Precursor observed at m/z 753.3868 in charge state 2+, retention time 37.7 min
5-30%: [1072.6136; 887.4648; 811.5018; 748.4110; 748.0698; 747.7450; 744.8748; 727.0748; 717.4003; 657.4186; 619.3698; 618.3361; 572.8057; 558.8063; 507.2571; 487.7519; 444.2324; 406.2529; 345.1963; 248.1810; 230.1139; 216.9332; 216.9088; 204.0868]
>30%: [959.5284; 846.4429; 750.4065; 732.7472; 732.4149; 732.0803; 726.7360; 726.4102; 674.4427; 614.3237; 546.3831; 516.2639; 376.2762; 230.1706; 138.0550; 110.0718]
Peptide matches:
#1 [+229.1629]-EIFMHSGLTQN - 0.98
Monoisotopic mass: 1504.7547 Da
Intensity explained: 31%
Protein's organism: Rattus norvegicus
Measured neutral mass: 1504.759 Da
Termini: one end was not made by the enzyme
Residues whose order the peaks leave open: E1-F3, T9-N11
Peak annotations: 619.3698 [b3], 750.4065 [b4], 887.4648 [b5], 444.2324 [b5++], 487.7519 [b6++], 516.2639 [b7++], 572.8057 [b8++], 507.2571 [b7-H2O++], 614.3237 [b9-H2O++], 744.8748 [precursor-NH3++], 110.0718 [imm H], 230.1706 [whole tag]

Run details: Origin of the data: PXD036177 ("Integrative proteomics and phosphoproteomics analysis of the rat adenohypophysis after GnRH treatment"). Organism of origin: Rattus norvegicus. The sample: material: adenohypophysis; multiplexed conditions: negative control and GnRH (gonadorelin) treated. The digesting enzyme was trypsin. Which instrument and fragmentation? Q Exactive HF and HCD.